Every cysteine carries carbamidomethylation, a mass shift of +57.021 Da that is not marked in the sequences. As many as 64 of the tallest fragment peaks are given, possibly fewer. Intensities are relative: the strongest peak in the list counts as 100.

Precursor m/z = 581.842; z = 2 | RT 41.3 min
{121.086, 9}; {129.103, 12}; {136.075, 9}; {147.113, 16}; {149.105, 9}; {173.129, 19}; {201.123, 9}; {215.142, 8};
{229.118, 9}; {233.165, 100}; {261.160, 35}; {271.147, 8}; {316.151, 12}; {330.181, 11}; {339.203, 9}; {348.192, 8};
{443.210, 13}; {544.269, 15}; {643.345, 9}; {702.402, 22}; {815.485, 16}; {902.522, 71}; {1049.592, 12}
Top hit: LFSIDLDVLK (0.99)
PTMs: none
Chemical formula: C55H91N11O16
Calculated monoisotopic mass: 1161.6645 Da
Explained intensity: 80%
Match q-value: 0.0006
Order not fixed by the main ion series: D5-L9
Annotation:
129.103 → y1-H2O
147.113 → y1
173.129 → internal SI-CO
201.123 → internal SI
229.118 → internal ID
233.165 → a2
261.160 → b2
316.151 → internal SID
330.181 → b3-H2O
348.192 → b3
702.402 → y6
815.485 → y7
902.522 → y8
1049.592 → y9

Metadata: The sample: organism: Plasmodium falciparum; strain: NF54; extract: streptavidin pull-down of biotinylated proteins; method: nanoLC-MS/MS Orbitrap Exploris 480 DDA positive mode. Digested with trypsin. For these spectra the fragmentation method was HCD.